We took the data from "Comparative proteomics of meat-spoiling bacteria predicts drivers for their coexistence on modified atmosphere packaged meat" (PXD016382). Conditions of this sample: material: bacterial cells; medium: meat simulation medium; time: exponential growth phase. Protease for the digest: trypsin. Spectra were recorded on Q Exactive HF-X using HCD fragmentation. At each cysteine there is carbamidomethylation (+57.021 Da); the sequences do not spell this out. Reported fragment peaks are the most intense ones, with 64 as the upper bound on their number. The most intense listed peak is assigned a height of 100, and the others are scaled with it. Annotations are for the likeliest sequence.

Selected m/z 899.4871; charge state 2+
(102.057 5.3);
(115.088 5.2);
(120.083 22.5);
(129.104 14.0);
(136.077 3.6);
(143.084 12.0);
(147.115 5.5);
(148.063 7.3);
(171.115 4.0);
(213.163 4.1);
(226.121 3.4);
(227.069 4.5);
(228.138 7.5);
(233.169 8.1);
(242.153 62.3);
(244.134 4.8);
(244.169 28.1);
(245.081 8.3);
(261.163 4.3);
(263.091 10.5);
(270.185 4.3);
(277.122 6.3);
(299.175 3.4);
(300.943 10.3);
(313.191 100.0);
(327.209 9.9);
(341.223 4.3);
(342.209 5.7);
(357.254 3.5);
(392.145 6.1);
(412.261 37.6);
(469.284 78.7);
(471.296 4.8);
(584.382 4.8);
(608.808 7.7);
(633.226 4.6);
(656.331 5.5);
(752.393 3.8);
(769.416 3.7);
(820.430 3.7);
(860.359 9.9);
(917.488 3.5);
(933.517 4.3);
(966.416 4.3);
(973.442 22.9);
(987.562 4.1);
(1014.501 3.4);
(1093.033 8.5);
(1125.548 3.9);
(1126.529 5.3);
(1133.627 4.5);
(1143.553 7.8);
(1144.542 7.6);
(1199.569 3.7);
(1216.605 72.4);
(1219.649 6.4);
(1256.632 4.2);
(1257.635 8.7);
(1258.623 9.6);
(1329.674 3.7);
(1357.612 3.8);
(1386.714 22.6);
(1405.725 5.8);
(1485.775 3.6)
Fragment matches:
m/z 147.12: y1 +K
m/z 244.17: y2 +P
m/z 357.25: y3 +I
m/z 471.30: y4 +N
m/z 584.38: y5 +L
m/z 917.49: y8 +SMD
m/z 1216.61: y11 +PSD
m/z 608.81: y11++
m/z 1386.71: y13 +GL
m/z 1485.78: y14 +V
m/z 143.08: b1 +[+43.0058]-V
m/z 242.15: b2 +V
m/z 313.19: b3 +A
m/z 412.26: b4 +V
m/z 469.28: b5 +G
m/z 129.10: y1-H2O
m/z 1014.50: y9-H2O
m/z 1199.57: y11-NH3
m/z 115.09: a1
m/z 171.12: int VA
m/z 228.14: int LN
m/z 270.19: int VAV
m/z 327.21: int VAVG
m/z 341.22: int LNI
m/z 633.23: int PSDSMD
Possible peptides:
1. [+43.0058]-VVAVGLPSDSMDLNIPK 0.90
Modified residues: carbamylation on the N-terminus
Formula: C78H132N20O26S
Calculated mass: 1796.9342 Da
Backbone bonds with an ion: 12 of 16
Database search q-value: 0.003
Observed mass: 1796.960 Da
Stretches of unproven order: P7-D9, S10-D12